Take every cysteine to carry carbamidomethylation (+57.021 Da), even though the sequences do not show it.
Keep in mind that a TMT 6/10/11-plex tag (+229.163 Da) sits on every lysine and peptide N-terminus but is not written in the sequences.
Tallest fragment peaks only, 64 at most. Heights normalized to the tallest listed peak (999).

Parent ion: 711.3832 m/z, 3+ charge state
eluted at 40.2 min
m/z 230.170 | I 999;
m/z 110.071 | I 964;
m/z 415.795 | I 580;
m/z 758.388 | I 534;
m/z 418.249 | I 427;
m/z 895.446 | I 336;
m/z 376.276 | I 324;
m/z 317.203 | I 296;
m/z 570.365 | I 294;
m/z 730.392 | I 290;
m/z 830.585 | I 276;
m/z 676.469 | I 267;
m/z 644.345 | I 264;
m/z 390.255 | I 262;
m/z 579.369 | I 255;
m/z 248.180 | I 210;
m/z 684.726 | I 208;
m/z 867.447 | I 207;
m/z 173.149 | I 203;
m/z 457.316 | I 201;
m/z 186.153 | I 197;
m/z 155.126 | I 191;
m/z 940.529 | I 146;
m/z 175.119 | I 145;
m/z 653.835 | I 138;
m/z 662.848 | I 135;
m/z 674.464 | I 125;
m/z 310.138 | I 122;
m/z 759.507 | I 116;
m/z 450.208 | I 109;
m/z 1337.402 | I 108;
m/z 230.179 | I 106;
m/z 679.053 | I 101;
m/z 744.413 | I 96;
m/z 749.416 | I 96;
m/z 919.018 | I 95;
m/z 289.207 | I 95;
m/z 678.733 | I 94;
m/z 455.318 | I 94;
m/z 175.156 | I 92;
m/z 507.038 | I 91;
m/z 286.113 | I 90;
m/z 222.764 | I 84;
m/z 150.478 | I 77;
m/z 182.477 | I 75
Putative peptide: STPENHPET[Phospho]PKK
Probability correct: 99%
Monoisotopic mass: 2131.1283 Da | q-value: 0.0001 | Neutral mass: 2131.128 Da | Order taken from the database: P3-E4, P7-T9, P10-K11
Peak labels:
ion	m/z
Imm-H	110.071
tag ion	230.170
a(1)	289.207
b(1)	317.203
y(1)	376.276
a(2)	390.255
y(3)++	415.795
b(2)	418.249
int(PK)	455.318
y(4)-H3PO4++	457.316
y(6)-H3PO4++	570.365
b(4)	644.345
a(5)	730.392
b(5)	758.388
y(3)	830.585
a(6)	867.447
b(6)	895.446

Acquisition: Sample origin: Homo sapiens. Phosphoproteomics of three human biliary tract cancer cell lines treated briefly with the LAT1 inhibitor JPH203 versus untreated controls. Cells were treated for 15 or 30 minutes to find immediate phosphorylation signaling changes. Conditions of this sample: material: biliary tract cancer cells; strain: KKU-100; time: 15 min; extract: Fe(III)-IMAC phosphopeptide enrichment. Proteolysis was carried out with trypsin. Data acquired on Q Exactive.